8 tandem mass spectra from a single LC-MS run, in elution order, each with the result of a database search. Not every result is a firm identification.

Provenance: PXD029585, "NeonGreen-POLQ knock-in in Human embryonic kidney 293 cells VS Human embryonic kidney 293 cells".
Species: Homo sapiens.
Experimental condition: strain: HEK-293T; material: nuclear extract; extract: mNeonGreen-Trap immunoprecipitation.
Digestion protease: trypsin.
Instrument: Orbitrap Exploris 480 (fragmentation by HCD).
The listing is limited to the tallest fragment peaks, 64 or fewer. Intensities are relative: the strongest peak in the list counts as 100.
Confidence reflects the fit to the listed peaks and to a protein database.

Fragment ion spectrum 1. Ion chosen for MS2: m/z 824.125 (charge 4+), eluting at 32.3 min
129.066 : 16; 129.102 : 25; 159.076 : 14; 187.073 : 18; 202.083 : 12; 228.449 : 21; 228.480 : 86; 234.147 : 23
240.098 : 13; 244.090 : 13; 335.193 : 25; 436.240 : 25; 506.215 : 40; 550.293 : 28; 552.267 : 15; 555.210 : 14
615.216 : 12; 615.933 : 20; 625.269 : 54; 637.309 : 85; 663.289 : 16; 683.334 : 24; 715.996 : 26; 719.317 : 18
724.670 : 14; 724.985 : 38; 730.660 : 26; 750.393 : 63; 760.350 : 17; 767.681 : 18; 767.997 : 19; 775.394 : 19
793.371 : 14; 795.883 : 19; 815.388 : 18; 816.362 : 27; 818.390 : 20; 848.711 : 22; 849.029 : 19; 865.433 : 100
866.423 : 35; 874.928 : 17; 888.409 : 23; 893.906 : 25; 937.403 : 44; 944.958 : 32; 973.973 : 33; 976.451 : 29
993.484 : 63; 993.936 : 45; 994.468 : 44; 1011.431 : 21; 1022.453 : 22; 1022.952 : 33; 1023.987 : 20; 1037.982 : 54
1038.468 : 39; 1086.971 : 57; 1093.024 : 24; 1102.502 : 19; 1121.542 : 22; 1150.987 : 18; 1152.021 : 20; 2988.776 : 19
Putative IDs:
1. DSGSHSQSRS[+79.9663]PGRPTQGALGEQQDLSNTTSK (doubtful)
2. DS[+79.9663]GSHSQSRSPGRPTQGALGEQQDLSNTTSK (doubtful)
3. DSGS[+79.9663]HSQSRSPGRPTQGALGEQQDLSNTTSK (doubtful)
4. DSGSHS[+79.9663]QSRSPGRPTQGALGEQQDLSNTTSK (doubtful)
Localization is not certain.
From protein: Transcriptional activator GLI3 (GLI3, P10071)
Assigned peaks, taking the likeliest candidate:
234.147 → y_2
335.193 → y_3
436.240 → y_4
550.293 → y_5
637.309 → y_6
750.393 → y_7
865.433 → y_8
993.484 → y_9
1121.542 → y_10
555.210 → b_10 2+
506.215 → b_14 3+
937.403 → b_18 2+
625.269 → b_18 3+
993.936 → b_19 2+
1022.453 → b_20 2+
1086.971 → b_21 2+
724.985 → b_21 3+
1150.987 → b_22 2+
767.681 → b_22 3+
848.711 → b_24 3+
129.102 → y_1-H2O
976.451 → y_9-NH3
552.267 → y_10-H2O 2+
1011.431 → b_10-H3PO4
760.350 → b_15-H3PO4 2+
888.409 → b_18-H3PO4 2+
944.958 → b_19-H3PO4 2+
1037.982 → b_21-H3PO4 2+
129.066 → internal GA
159.076 → internal GE-CO
187.073 → internal GE
202.083 → internal SN
1022.952 → b_20 2+ iso1

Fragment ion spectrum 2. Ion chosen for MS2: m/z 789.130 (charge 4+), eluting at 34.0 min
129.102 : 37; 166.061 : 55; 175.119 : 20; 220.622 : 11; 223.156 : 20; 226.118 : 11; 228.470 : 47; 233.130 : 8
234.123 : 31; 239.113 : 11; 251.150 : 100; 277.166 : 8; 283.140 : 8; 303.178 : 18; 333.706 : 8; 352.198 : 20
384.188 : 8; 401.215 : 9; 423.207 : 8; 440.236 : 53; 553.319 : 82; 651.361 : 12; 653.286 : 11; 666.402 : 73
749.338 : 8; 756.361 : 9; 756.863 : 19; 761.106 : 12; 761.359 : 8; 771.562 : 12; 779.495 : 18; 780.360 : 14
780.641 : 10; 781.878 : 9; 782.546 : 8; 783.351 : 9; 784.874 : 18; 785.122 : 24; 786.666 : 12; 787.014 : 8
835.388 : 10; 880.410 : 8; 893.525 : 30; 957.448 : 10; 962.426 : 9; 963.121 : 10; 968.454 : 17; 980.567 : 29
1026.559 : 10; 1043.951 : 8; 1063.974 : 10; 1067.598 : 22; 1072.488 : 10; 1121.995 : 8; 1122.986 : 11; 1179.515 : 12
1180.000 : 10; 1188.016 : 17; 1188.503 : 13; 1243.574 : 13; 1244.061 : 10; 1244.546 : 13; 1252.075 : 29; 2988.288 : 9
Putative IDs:
1. THTGEKPYDCSECGKAFSQ[+0.9840]KSSLIIHQR as its M+2 isotope (leaning)
2. THTGEKPYDCSECGKAFSQKSSLIIHQR as its M+3 isotope (doubtful)
The extra dalton could be deamidation or an isotope peak.
From protein: Zinc finger protein 300 (ZNF300, Q96RE9)
Assigned peaks, taking the likeliest candidate:
175.119 → y_1
303.178 → y_2
440.236 → y_3
220.622 → y_3 2+
553.319 → y_4
277.166 → y_4 2+
666.402 → y_5
333.706 → y_5 2+
779.495 → y_6
239.113 → b_2
1243.574 → b_23 2+
423.207 → y_3-NH3

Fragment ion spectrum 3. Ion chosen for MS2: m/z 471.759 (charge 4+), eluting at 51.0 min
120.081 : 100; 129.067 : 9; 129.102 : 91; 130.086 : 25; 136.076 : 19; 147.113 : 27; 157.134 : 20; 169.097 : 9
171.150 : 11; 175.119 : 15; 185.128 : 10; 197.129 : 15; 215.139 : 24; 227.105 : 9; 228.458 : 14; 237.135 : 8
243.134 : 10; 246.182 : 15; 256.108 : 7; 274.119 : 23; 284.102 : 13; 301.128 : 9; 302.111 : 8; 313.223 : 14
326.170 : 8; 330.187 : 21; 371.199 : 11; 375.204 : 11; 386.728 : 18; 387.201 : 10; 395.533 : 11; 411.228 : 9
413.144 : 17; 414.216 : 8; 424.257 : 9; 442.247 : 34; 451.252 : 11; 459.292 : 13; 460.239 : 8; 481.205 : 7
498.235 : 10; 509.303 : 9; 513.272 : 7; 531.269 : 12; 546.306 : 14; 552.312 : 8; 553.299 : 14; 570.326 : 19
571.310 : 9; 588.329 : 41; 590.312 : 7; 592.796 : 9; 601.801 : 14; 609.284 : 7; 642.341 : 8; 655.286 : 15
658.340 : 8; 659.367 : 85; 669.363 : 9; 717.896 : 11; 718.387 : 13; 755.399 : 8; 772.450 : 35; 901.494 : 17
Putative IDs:
1. KALE[-18.0106]QLNGFELAGRPMK (leaning)
Assigned peaks:
147.113 → y_1
375.204 → y_3
588.329 → y_5
659.367 → y_6
330.187 → y_6 2+
772.450 → y_7
386.728 → y_7 2+
901.494 → y_8
451.252 → y_8 2+
553.299 → y_10 2+
313.223 → b_3
424.257 → b_4
552.312 → b_5
129.102 → y_1-H2O
130.086 → y_1-NH3
642.341 → y_6-NH3
442.247 → y_8-H2O 2+
601.801 → y_11-NH3 2+
658.340 → y_12-NH3 2+
129.067 → internal AG
157.134 → internal AL-CO
185.128 → internal AL
215.139 → internal EL-CO
243.134 → internal EL
120.081 → immonium F

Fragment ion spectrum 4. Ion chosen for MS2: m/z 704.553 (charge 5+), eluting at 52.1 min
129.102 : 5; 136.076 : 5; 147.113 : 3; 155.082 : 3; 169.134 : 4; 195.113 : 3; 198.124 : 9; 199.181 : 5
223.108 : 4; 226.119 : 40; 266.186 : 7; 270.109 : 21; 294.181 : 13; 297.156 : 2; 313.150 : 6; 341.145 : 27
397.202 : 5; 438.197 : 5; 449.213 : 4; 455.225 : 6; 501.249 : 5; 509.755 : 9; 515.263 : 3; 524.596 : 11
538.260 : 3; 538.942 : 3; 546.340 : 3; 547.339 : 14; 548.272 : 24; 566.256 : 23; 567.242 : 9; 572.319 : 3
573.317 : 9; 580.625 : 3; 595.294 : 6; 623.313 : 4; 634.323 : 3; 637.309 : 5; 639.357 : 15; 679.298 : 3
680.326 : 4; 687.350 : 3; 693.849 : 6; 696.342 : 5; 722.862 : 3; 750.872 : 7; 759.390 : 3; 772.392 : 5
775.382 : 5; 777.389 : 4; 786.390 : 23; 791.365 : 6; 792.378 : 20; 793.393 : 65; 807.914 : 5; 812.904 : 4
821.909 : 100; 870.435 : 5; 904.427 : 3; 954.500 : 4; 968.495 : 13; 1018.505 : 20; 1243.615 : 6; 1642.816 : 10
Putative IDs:
1. YIPHRSAAQM[+15.9949]EVASFLLSKENQPENSQTPTK as its M+1 isotope (tentative)
2. QKPREEQLEADGTENADKAAFLMGINSSELVK (doubtful)
Different peptides fit this precursor.
Assigned peaks, taking the likeliest candidate:
147.113 → y_1
775.382 → y_7
904.427 → y_8
501.249 → y_9 2+
1243.615 → y_11
750.872 → y_13 2+
129.102 → y_1-H2O
136.076 → immonium Y

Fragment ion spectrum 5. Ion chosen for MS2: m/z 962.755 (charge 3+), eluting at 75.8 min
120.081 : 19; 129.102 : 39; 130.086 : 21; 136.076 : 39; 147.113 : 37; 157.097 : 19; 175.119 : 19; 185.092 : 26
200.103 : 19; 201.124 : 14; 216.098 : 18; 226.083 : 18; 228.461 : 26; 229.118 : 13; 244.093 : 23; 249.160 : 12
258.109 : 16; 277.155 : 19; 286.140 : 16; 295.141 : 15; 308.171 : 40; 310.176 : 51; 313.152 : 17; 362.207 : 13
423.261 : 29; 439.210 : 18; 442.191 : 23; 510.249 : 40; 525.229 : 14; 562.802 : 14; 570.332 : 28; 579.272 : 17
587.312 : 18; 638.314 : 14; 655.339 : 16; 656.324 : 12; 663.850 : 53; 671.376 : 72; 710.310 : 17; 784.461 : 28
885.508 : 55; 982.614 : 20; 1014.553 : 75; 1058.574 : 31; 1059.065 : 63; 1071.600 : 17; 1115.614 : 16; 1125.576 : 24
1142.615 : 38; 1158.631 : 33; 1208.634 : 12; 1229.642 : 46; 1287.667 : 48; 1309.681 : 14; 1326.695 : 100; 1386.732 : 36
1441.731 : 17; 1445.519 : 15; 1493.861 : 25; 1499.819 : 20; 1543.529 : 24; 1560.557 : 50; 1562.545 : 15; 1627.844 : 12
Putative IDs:
1. LGHMACM[+15.9949]VENECE[-18.0106]DPSQETITFLYK (doubtful)
2. LGHMACM[+15.9949]VE[-18.0106]NECEDPSQETITFLYK (doubtful)
3. LGHMACM[+15.9949]VENE[-18.0106]CEDPSQETITFLYK (doubtful)
Localization is not certain.
From protein: DNA mismatch repair protein Msh6 (MSH6, P52701)
Assigned peaks, taking the likeliest candidate:
147.113 → y_1
310.176 → y_2
423.261 → y_3
570.332 → y_4
671.376 → y_5
784.461 → y_6
885.508 → y_7
1014.553 → y_8
1142.615 → y_9
1229.642 → y_10
1326.695 → y_11
663.850 → y_11 2+
1441.731 → y_12
308.171 → b_3
439.210 → b_4
510.249 → b_5
1445.519 → b_13
1560.557 → b_14
129.102 → y_1-H2O
130.086 → y_1-NH3
277.155 → y_4-NH3 2+
1125.576 → y_9-NH3
562.802 → y_9-H2O 2+
655.339 → y_11-NH3 2+
1543.529 → b_14-NH3
157.097 → internal PS-CO
185.092 → internal PS
201.124 → internal VE-CO
216.098 → internal SQ
226.083 → internal EN-H2O
229.118 → internal VE
244.093 → internal EN
258.109 → internal QE
295.141 → internal PSQ-H2O
313.152 → internal PSQ
362.207 → internal ITF
442.191 → internal PSQE
656.324 → internal PSQETI
120.081 → immonium F
136.076 → immonium Y

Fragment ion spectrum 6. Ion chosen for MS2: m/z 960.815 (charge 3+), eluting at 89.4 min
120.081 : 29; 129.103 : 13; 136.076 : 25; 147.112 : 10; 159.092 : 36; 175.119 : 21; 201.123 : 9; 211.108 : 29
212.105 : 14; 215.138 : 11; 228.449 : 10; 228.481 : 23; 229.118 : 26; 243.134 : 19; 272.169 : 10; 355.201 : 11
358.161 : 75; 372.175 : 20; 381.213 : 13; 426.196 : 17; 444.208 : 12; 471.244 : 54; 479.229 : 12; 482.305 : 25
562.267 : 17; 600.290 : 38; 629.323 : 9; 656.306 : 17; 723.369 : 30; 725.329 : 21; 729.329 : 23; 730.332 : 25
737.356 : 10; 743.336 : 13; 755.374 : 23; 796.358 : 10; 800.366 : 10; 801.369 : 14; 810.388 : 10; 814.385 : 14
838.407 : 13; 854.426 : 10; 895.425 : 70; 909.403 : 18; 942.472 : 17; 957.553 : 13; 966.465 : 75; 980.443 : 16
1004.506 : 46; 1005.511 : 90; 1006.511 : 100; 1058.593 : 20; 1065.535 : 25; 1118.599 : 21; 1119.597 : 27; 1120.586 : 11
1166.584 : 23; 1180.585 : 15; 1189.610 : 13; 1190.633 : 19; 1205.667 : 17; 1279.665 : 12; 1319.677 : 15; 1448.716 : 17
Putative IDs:
1. IENSIPNPNGTESGTYFTSFQLPLPR as its M+1 isotope (fairly confident)
PTMs: none
Molecular formula: C129H195N33O42
From protein: Zinc finger protein Rlf (RLF, Q13129)
Order taken from the database: I1-E2, N3-S4, I5-Y16, S19-L22, P23-L24
Assigned peaks:
175.119 → y_1
272.169 → y_2
482.305 → y_4
957.553 → y_8
1058.593 → y_9
1205.667 → y_10
243.134 → b_2
444.208 → b_4
942.472 → y_17-NH3 2+
426.196 → b_4-H2O
215.138 → a_2
120.081 → immonium F
136.076 → immonium Y

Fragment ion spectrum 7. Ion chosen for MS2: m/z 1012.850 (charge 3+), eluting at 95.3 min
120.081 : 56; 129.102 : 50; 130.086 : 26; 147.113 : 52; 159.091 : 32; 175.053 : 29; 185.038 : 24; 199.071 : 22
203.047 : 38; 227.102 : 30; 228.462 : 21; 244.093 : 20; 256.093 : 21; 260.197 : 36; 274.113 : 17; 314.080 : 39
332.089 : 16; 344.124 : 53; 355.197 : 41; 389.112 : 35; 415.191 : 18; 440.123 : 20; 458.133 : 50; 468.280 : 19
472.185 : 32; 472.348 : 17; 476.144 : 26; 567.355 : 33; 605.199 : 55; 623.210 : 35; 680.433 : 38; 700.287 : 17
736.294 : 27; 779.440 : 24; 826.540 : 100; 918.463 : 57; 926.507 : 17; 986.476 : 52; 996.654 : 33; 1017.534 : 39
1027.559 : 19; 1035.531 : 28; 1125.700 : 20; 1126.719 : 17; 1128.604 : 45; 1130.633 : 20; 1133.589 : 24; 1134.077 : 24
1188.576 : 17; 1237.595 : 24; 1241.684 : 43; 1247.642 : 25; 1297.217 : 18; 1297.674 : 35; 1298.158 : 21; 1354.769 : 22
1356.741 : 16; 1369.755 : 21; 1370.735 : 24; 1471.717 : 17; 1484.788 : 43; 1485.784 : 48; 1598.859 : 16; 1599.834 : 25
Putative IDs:
1. NGDGVVDIGELQEGLRNLGIPLGQDAEEK as its M+1 isotope (tentative)
Assigned peaks:
147.113 → y_1
986.476 → y_9
1133.589 → y_21 2+
1247.642 → y_23 2+
344.124 → b_4
129.102 → y_1-H2O
130.086 → y_1-NH3

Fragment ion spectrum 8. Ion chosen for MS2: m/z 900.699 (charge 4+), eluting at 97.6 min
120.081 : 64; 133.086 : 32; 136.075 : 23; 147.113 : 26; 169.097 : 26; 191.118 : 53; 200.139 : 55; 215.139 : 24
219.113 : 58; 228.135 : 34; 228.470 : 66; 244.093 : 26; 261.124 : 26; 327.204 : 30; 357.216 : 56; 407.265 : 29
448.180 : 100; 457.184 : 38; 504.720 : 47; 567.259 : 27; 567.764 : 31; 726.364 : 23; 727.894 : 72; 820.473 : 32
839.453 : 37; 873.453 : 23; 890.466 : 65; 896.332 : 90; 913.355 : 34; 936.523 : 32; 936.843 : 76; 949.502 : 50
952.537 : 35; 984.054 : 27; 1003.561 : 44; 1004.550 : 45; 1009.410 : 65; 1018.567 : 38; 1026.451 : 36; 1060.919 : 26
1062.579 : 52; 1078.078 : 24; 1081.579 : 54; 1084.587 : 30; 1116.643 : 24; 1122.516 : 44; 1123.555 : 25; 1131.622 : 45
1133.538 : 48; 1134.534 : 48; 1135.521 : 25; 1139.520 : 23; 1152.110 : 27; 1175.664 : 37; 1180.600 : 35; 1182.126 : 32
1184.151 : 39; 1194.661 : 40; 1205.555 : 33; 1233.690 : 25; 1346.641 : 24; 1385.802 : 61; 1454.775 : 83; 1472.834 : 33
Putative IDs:
1. QSSDSHGVDILTPES[+79.9663]PIFHSPILLEENGLFLK (fairly confident)
PTMs: phosphorylation on S15
Molecular formula: C159H248N39O54P
From protein: DNA polymerase theta (POLQ, O75417)
Order taken from the database: Q1-D9, P13-S15, P16-H19, P21-I22, E25-L29, F30-L31
Assigned peaks:
147.113 → y_1
407.265 → y_3
949.502 → y_8
1062.579 → y_9
1175.664 → y_10
1385.802 → y_12
1472.834 → y_13
984.054 → y_17 2+
1180.600 → y_20 2+
913.355 → b_9
457.184 → b_9 2+
1026.451 → b_10
1139.520 → b_11
1018.567 → y_18-H3PO4 2+
1123.555 → y_19-NH3 2+
1131.622 → y_20-H3PO4 2+
1182.126 → y_21-H3PO4 2+
896.332 → b_9-NH3
448.180 → b_9-H2O 2+
1009.410 → b_10-NH3
504.720 → b_10-H2O 2+
1122.516 → b_11-NH3
120.081 → immonium F